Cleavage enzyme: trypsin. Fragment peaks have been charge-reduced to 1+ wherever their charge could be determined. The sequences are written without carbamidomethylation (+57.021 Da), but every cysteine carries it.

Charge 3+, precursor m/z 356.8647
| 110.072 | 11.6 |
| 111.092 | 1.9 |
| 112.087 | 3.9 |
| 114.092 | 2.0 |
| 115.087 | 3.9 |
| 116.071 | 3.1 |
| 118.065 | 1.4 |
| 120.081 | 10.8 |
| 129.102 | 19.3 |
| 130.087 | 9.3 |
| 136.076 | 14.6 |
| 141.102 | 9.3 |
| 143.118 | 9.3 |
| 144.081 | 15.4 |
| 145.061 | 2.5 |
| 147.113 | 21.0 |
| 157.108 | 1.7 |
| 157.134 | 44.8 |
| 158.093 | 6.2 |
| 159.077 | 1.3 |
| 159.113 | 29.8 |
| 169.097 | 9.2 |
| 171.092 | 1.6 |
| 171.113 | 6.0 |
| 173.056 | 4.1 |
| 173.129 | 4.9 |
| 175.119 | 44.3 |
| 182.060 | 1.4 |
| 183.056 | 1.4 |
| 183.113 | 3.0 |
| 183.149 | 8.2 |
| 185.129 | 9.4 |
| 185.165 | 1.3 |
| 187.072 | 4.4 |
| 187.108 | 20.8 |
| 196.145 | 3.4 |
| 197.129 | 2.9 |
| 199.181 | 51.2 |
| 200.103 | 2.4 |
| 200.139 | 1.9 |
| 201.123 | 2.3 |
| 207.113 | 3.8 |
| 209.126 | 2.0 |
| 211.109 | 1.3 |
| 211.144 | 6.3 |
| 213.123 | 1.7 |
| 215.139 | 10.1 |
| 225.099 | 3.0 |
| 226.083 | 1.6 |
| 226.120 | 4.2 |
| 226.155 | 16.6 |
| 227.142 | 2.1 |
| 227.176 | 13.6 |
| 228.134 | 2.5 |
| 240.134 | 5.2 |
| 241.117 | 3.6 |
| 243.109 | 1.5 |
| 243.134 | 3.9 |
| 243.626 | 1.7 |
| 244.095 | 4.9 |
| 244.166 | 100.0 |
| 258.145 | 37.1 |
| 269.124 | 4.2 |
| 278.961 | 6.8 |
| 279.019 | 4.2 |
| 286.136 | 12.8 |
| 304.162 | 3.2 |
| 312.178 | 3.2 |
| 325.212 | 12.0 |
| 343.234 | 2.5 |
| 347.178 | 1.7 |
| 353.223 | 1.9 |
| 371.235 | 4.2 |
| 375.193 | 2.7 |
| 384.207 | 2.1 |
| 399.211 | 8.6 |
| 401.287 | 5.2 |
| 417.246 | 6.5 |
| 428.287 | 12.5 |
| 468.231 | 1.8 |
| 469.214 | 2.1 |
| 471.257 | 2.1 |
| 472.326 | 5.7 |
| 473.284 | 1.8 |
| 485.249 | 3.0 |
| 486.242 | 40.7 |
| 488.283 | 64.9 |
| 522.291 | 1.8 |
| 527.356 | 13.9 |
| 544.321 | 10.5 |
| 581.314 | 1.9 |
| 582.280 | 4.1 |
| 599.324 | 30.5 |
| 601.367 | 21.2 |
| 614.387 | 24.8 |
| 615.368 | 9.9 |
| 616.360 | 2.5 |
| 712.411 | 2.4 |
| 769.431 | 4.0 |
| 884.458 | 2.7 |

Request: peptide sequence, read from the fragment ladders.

A precursor at m/z 356.8647 with charge 3+ means a neutral mass of 1067.572 Da.

y ladder from the C-terminus, baseline water + proton = 19.018:
y1 175.119: +156.101 = R
y2 312.178: +137.059 = H
y3 399.211: +87.033 = S
y4 486.242: +87.031 = S
y5 599.324: +113.082 = L/I
y6 712.411: +113.087 = L/I
y7 769.431: +57.020 = G
y8 884.458: +115.027 = D
From the final y ion to the whole peptide (MH+): 184.12 = a mass that would fit A + L/I

Reading, N- to C-terminus: (184.12 Da)DGLLSSHR (unresolved stretches are given as masses). Each L may be isoleucine.

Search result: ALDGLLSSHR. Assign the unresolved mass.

AL accounts for the 184.12 gap (calc. 184.121).
Peptide mass: 1067.572 Da (calculated).

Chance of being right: 0.99
Peak assignments: imm(H) at 110.072 | imm(R-NH3) at 112.087 | y1-H2O at 157.108 | a2 at 157.134 | y1-NH3 at 158.093 | y1 at 175.119 | b2 at 185.129 | y4^2+ at 243.626 | y2 at 312.178 | y3 at 399.211 | y4-H2O at 468.231 | y4-NH3 at 469.214 | y4 at 486.242 | y5-H2O at 581.314 | y5 at 599.324 | y6 at 712.411 | y7 at 769.431 | y8 at 884.458